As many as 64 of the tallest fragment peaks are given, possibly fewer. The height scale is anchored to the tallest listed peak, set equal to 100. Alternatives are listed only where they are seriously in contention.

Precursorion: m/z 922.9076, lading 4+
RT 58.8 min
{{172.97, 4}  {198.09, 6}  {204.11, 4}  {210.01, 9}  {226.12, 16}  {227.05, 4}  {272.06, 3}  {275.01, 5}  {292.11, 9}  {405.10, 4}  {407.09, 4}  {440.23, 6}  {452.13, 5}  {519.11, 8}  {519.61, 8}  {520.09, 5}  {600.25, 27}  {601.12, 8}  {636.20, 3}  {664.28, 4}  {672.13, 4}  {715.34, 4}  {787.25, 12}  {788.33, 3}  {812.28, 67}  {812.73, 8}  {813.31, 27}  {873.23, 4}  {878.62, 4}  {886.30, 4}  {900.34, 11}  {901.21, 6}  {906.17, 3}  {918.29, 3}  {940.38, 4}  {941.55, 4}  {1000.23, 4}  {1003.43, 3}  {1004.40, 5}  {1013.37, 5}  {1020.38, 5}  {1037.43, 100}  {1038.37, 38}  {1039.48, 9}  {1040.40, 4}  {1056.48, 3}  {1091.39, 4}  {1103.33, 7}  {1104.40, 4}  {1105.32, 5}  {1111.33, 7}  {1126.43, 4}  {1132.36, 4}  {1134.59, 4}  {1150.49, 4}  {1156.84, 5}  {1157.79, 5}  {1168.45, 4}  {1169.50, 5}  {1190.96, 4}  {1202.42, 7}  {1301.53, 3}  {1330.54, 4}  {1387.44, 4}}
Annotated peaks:
| m/z | ion |
|---|---|
| 272.06 | y(2) +PR |
| 440.23 | y(4) +PA |
| 600.25 | y(5) +C(cam) |
| 715.34 | y(6) +D |
| 812.28 | y(7) +P |
| 940.38 | y(8) +Q |
| 1037.43 | y(9) +P |
| 519.11 | y(9)++ |
| 1150.49 | y(10) +L |
| 292.11 | b(2) +YQ |
| 452.13 | b(3) +C(cam) |
| 1111.33 | b(9) |
| 1156.84 | b(19)++ |
| 1020.38 | y(9)-NH3 |
| 275.01 | b(2)-NH3 |
| 601.12 | y(5) M+1 |
| 1038.37 | y(9) M+1 |
Match: YQC(cam)AC(cam)QDGQVGC(cam)VPRC(cam)EEDLLLPQPDC(cam)PAPR
Certainty: strong
Molecular formula: C151H238N46O52S5; Calculated mass: 3687.5997 Da; Error: +0.4 ppm; Backbone bonds with an ion: 12 of 30; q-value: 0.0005; Neutral mass: 3687.601 Da

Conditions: Cleaved with trypsin. Dissociation method: HCD. Fragments were measured at unit resolution, so match them within 0.5 m/z.